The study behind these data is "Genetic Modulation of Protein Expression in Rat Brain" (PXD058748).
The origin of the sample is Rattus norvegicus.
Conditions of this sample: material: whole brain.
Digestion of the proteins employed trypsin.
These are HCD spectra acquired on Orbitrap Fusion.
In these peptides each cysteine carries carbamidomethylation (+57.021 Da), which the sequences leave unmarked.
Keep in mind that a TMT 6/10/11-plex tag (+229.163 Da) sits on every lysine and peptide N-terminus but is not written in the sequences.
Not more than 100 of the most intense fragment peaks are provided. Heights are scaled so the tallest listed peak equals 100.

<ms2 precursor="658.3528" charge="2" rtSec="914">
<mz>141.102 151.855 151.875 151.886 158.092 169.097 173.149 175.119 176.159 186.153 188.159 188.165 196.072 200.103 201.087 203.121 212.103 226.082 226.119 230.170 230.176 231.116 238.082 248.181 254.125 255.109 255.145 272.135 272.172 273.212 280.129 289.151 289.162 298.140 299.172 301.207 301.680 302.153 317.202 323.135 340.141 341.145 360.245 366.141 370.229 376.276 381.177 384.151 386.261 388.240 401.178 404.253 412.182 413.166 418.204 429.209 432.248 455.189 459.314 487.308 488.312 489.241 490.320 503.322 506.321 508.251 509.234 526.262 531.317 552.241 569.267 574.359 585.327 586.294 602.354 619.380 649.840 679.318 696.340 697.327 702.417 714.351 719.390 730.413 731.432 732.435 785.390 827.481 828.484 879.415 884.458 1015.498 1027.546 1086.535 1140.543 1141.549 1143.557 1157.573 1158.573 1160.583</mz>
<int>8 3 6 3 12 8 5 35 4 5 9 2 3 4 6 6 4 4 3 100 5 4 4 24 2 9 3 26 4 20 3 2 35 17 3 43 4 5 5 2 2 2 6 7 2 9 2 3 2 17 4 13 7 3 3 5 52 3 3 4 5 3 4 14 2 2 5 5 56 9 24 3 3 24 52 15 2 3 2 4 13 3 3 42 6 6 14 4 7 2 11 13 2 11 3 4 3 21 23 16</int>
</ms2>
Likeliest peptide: AMVAQPAENR
Reliability: 99%
Other candidates: none
Mods: only the fixed ones
Error: -0.5 ppm
Share of listed intensity explained: 67%
Cleavages seen: 9 of 9
Protein's organism: Rattus norvegicus
Observed mass: 1314.691 Da
Order not shown by the fragments: none
Peaks accounted for: 175.119 -> y1 +R, 289.162 -> y2 +N, 418.204 -> y3 +E, 489.241 -> y4 +A, 586.294 -> y5 +P, 714.351 -> y6 +Q, 785.390 -> y7 +A, 884.458 -> y8 +V, 1015.498 -> y9 +M, 508.251 -> y9(2+), 301.207 -> b1 +A, 432.248 -> b2 +M, 531.317 -> b3 +V, 602.354 -> b4 +A, 730.413 -> b5 +Q, 1027.546 -> b8 +PAE, 158.092 -> y1-NH3, 272.135 -> y2-NH3, 401.178 -> y3-NH3, 569.267 -> y5-NH3, 696.340 -> y6-H2O, 697.327 -> y6-NH3, 273.212 -> a1, 404.253 -> a2, 503.322 -> a3, 574.359 -> a4, 702.417 -> a5, 649.840 -> precursor-NH3(2+), 141.102 -> internal PA-CO, 169.097 -> internal PA, 200.103 -> internal AQ, 201.087 -> internal AE, 203.121 -> internal MV-CO, 226.119 -> internal QP, 231.116 -> internal MV, 280.129 -> internal PAE-H2O, 298.140 -> internal PAE, 299.172 -> internal VAQ, 302.153 -> internal MVA, 412.182 -> internal PAEN, 230.170 -> tag ion